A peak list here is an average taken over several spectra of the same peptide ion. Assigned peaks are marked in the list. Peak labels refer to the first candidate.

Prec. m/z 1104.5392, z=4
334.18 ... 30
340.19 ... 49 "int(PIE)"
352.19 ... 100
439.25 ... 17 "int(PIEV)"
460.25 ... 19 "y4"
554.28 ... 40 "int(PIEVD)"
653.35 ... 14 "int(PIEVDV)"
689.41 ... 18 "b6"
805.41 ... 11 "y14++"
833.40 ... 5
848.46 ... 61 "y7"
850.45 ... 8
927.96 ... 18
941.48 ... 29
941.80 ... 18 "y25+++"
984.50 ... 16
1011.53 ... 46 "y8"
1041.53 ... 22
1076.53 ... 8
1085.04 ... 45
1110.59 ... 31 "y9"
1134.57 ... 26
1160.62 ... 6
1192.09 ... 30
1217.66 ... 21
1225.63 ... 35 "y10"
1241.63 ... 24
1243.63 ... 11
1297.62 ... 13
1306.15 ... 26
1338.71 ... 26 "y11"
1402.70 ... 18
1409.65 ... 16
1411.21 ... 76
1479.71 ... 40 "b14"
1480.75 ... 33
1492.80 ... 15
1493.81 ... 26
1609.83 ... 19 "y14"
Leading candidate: IAPIFFN(deam)TMEDAGALPIEVDVSN(deam)LN(deam)MGDVIDVYPYKGEVR [highly likely]
Formula: C199H304N44O65S2
Share of listed intensity explained: 42%
Order not fixed by the main ion series: I1-F6, N7-A14, P16-M26, G27-V29, P34-K36, G37-R40

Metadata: Source organism: Escherichia coli. Fragmented by HCD.